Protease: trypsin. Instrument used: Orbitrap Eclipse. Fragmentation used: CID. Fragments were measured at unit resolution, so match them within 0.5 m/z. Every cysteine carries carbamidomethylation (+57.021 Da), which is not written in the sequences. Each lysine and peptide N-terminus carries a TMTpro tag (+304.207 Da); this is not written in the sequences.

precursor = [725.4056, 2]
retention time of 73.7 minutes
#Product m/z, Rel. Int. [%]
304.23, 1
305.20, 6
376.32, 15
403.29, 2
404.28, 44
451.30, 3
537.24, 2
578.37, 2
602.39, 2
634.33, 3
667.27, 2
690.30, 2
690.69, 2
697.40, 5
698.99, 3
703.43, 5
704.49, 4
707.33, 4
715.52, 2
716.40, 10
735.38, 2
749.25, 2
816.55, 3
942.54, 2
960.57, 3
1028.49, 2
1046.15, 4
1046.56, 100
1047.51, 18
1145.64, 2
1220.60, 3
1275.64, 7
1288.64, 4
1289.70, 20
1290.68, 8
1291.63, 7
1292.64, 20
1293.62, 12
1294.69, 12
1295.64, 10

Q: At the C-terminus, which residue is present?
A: That is arginine (R).

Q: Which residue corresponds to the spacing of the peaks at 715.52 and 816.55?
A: Between the peaks lies a gap of 101.03, matching threonine (T), for which the residue mass is 101.05.

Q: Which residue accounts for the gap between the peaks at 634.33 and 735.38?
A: The interval measures 101.05 and matches threonine (T), residue mass 101.05.

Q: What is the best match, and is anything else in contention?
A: VPTLTGSWER (prob. 99%)

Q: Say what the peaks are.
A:
1046.56 → y9+
404.28 → b1+
1047.51 → y9+ isotope
376.32 → a1+
716.40 → precursor-H2O++
1275.64 → b9+
697.40 → b4-H2O+
634.33 → y5+
960.57 → b7+
816.55 → b5+
1028.49 → y9-H2O+
602.39 → b3+
735.38 → y6+
715.52 → b4+
942.54 → b7-H2O+
304.23 → y2+

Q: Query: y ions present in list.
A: y2, y5, y6 and y9.

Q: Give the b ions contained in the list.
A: b1, b3, b4, b5, b7 and b9.